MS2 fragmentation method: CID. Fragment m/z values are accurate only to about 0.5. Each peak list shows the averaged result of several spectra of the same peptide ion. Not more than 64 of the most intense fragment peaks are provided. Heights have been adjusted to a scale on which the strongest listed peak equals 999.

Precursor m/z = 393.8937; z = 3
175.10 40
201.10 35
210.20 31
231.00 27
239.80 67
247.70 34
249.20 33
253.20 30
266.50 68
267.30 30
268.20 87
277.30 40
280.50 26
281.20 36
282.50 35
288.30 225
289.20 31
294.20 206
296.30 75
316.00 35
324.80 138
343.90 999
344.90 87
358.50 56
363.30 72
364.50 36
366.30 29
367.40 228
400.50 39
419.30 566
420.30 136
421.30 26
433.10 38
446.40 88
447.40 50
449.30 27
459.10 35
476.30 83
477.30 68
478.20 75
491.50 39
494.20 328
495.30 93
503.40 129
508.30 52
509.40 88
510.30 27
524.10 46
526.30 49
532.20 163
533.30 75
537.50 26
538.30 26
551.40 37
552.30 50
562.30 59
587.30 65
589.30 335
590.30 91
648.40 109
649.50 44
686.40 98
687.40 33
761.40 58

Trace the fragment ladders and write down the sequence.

Neutral precursor mass: 1178.659 Da, from m/z 393.8937 at charge 3+.

For the y series, read from the C-terminus and start from water plus a proton (19.018):
y1 175.10: +156.08 = R
y2 288.30: +113.20 = L/I
y3 419.30: +131.00 = M
y4 532.20: +112.90 = L/I
y5 589.30: +57.10 = G
y6 686.40: +97.10 = P
Difference between MH+ and the last y ion: 493.27 = residues left unassigned

Start at 1.007 (a proton) and follow the b series from the N-terminus:
b? 494.20: +493.19 = residues left unassigned
b? 648.40: +154.20 = a gap (could be G + P, in either order)
b? 761.40: +113.00 = L/I
Gap between the last b ion and the whole peptide (MH+, less water): 400.26 = residues left unassigned

These singly charged ions give only part of the sequence: [493.19 Da]PGLMLR. L is written for L/I.

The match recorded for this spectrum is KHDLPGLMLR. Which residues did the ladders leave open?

The gap of 493.19 is KHDL, calculated 493.265.
Its calculated mass is 1178.659 Da, and the precursor gives 1178.659.

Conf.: 99%
Interpreted peaks: {"175.10": "y1", "288.30": "y2", "324.80": "b6(2+)", "343.90": "y6(2+)", "419.30": "y3", "420.30": "y3 isotope", "476.30": "b4-18", "494.20": "b4", "495.30": "b4 isotope", "503.40": "b9(2+)", "532.20": "y4", "533.30": "y4 isotope", "589.30": "y5", "590.30": "y5 isotope", "648.40": "b6", "649.50": "b6 isotope", "686.40": "y6", "687.40": "y6 isotope", "761.40": "b7"}